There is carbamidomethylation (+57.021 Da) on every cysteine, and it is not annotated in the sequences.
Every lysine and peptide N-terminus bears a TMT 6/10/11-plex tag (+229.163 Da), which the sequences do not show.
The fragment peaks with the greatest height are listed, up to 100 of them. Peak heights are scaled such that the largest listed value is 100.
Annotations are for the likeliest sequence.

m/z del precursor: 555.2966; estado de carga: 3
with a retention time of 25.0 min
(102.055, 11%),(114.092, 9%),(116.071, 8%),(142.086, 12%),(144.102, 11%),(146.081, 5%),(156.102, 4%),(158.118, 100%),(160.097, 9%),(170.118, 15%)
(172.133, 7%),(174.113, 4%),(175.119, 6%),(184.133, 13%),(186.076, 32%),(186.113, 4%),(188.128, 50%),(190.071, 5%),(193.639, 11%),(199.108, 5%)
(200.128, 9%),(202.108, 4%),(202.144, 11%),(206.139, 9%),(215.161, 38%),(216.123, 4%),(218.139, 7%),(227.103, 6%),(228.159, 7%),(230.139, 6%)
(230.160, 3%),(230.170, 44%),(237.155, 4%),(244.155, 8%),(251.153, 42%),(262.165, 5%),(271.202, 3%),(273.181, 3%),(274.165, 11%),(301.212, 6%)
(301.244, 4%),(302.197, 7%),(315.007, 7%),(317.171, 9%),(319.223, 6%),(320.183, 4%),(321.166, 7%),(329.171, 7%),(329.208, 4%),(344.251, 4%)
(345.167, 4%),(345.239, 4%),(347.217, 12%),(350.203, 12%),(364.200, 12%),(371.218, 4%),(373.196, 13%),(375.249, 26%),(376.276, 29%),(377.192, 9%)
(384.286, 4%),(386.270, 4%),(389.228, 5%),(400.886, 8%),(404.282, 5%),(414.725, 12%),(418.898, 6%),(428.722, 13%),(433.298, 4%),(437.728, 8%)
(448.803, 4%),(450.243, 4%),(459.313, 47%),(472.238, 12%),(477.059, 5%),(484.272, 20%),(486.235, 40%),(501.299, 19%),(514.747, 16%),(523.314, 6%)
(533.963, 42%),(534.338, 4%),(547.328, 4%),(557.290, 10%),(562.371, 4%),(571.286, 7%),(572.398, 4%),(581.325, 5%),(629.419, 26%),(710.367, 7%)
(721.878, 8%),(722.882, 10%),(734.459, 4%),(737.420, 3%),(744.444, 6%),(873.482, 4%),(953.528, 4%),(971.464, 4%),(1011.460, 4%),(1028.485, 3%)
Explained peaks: y1 = 376.276, y2 = 523.314, b1 = 386.270, b1^2 = 193.639, b2 = 501.299, b2^2 = 251.153, b4^2 = 364.200, b5^2 = 428.722, b6 = 971.464, b6^2 = 486.235, b7 = 1028.485, b7^2 = 514.747, b8^2 = 571.286, y2-CH4SO = 459.313, y3-CH4SO = 572.398, y4-CH4SO = 629.419, y5-CH4SO = 744.444, y6-CH4SO = 873.482, b2-NH3 = 484.272, b3-NH3 = 581.325, b4-NH3 = 710.367, b7-NH3 = 1011.460, parent-CH4SO^3 = 533.963, imm E = 102.055, whole tag = 230.170
Top candidate: RDPEEDGLM(ox)K, probability 99%
PTMs: oxidation on M9 | Molecular formula: C64[13C]8H120N16[15N]2O24S | Intensity explained: 37% | Bonds covered: 8 of 9 | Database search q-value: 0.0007 | Source protein: Cohesin subunit SA-2 (Stag2, O35638) | Position in protein: 440-449 | Organism: Mus musculus

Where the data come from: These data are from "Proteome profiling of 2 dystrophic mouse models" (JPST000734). The sample was taken from Mus musculus. Sample conditions: strain: C57BL/6 background; material: tibialis anterior muscle; health: mixed: healthy and Duchenne muscular dystrophy models; time: 16 weeks of age; multiplexed genotypes: wild type, mdx, mdx52 (3 mice each); fraction: IEF fraction 35. Peptides were produced with trypsin as the protease. Spectra from Q Exactive, fragmentation method HCD.